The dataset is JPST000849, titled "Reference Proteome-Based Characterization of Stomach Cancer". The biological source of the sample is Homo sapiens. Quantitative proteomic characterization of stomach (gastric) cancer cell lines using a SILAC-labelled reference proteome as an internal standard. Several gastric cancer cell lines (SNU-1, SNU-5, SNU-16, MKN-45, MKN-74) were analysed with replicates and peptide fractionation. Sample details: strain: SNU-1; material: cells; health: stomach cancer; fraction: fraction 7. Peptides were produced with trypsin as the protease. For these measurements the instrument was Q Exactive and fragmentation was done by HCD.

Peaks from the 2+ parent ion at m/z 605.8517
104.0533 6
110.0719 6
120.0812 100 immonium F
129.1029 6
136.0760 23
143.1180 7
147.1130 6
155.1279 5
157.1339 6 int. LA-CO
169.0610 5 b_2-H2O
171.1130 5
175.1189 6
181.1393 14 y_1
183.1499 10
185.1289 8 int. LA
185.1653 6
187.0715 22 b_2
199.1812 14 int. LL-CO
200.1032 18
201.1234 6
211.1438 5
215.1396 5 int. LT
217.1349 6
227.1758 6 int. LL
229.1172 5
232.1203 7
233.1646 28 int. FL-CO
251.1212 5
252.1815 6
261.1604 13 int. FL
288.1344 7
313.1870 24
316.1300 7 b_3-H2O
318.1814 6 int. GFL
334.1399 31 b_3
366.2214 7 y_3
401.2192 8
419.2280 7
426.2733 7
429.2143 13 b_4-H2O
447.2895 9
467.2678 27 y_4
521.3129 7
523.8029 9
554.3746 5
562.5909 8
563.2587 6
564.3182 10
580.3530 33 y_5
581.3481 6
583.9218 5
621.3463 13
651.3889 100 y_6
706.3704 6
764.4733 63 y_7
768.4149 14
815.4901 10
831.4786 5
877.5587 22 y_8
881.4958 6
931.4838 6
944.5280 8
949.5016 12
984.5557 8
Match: EGFLLALTQGR[Label:13C(6)], probability 0.90
Calculated monoisotopic mass: 1209.6813 Da
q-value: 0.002
Residues the ladder does not order: E1-G2, Q9-G10